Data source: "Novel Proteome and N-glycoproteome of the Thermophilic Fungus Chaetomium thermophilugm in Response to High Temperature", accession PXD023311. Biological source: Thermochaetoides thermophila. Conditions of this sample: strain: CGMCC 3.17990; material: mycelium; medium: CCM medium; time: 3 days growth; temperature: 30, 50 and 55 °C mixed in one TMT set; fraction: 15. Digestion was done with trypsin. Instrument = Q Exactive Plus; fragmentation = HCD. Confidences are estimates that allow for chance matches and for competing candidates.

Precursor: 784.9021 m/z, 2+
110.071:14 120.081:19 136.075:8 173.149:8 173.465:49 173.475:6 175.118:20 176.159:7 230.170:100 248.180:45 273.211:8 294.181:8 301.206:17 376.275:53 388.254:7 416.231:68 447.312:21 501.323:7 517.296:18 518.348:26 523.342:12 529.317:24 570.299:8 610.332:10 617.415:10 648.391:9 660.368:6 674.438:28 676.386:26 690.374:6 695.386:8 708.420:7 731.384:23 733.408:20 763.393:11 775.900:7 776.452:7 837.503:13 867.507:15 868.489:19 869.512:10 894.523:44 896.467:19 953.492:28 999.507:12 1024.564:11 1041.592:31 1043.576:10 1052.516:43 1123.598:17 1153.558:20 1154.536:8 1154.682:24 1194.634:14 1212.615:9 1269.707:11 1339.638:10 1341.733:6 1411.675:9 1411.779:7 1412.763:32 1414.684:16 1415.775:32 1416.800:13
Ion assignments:
y1 +R 175.118
y4 +FTF 570.299
y9 1052.516
y10 +T 1153.558
b2 +(+229.16)-WT 517.296
b7 999.507
a1 388.254
p-H2O++ 775.900
imm. F 120.081
whole tag 230.170
Top hit: (+229.16)-WTPAQGEFTFR
Match confidence: 0.75
Neutral mass: 1567.790 Da